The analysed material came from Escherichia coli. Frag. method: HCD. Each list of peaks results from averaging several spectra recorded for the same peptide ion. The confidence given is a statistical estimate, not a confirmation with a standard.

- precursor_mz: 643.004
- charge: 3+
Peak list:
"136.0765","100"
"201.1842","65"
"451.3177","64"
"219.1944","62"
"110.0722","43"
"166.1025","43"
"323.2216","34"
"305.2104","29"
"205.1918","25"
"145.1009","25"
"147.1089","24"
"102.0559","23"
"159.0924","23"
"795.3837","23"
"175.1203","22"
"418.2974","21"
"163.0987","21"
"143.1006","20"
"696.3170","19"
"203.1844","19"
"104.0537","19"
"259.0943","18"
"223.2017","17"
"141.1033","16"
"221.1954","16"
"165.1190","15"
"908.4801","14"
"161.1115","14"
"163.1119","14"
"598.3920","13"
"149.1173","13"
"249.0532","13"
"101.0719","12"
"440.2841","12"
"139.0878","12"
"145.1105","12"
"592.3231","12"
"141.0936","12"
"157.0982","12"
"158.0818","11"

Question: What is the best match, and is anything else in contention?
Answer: [iTRAQ8plex]-M[Oxidation]DEVIYEEFK[iTRAQ8plex]
Confidence in the match: 99%

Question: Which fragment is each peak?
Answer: [(451.3177, "y1 +K[iTRAQ8plex]"), (598.3920, "y2 +F"), (696.3170, "b3 +[iTRAQ8plex]-M[Oxidation]DE"), (795.3837, "b4 +V"), (908.4801, "b5 +I"), (102.0559, "Imm-E"), (104.0537, "Imm-M"), (136.0765, "Imm-Y"), (305.2104, "cleaved tag")]